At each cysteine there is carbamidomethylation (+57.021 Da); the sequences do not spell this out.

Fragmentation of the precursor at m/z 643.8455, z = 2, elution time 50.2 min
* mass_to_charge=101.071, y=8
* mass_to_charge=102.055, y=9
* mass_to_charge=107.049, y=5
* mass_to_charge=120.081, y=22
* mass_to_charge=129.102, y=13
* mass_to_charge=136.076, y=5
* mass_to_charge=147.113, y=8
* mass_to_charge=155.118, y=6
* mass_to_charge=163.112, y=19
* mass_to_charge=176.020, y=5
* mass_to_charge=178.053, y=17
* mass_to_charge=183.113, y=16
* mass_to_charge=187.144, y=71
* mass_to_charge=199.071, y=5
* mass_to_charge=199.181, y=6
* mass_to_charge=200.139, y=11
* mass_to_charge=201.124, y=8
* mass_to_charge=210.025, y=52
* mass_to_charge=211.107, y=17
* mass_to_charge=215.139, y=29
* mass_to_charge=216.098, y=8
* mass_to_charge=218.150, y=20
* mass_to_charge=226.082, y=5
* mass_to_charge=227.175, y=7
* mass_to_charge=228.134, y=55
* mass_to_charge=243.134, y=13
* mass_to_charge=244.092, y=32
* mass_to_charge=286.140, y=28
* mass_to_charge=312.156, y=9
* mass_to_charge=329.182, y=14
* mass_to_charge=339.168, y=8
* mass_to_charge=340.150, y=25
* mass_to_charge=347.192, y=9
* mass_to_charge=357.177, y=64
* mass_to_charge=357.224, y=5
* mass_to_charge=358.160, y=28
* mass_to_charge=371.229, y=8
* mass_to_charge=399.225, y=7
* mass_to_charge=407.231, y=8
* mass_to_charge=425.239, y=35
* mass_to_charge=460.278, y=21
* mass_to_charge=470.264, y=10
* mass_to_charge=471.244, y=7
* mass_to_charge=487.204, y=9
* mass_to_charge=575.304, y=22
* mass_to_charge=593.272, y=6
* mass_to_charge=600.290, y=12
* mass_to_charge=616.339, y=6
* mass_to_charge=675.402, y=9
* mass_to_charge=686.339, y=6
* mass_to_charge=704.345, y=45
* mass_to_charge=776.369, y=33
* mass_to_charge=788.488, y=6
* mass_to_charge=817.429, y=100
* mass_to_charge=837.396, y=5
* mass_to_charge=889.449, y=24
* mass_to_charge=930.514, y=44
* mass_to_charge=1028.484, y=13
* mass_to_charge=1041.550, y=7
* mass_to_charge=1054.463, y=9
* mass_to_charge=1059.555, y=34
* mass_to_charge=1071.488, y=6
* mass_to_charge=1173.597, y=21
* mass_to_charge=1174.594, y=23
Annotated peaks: y1 at 147.113 | y2 at 218.150 | y3 at 347.192 | y4 at 460.278 | y5 at 575.304 | y6 at 704.345 | y7 at 817.429 | y8 at 930.514 | y9 at 1059.555 | y10 at 1173.597 | b2 at 228.134 | b3 at 357.177 | b4 at 470.264 | y1-H2O at 129.102 | y2-NH3 at 201.124 | y6-H2O at 686.339 | y9-H2O at 1041.550 | b2-NH3 at 211.107 | b3-H2O at 339.168 | b3-NH3 at 340.150 | a2 at 200.139 | a3 at 329.182 | internal II-CO at 199.181 | internal EI-CO at 215.139 | internal NE-CO at 216.098 | internal NE-H2O at 226.082 | internal II at 227.175 | internal EI at 243.134 | internal NE at 244.092 | internal IED at 358.160 | internal IIED at 471.244 | internal EDLE at 487.204 | imm(E) at 102.055
Sequences that fit: {"INEIIEDLEAK": "99%"}
Chemical formula: C56H95N13O21 | Calculated monoisotopic mass: 1285.6765 Da | Bond coverage: 10 of 10 | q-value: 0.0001 | Precursor neutral mass: 1285.676 Da | Order taken from the database: none
Probable co-eluting peptide: IGDIICEVVNR, 2+, precursor 644.34. Ions: b3 at 286.140 | b4 at 399.225 | y5 at 616.339 | y6 at 776.369 | y10 at 1174.594

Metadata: The sample was digested using trypsin. MS instrument: Q Exactive | fragmentation: HCD.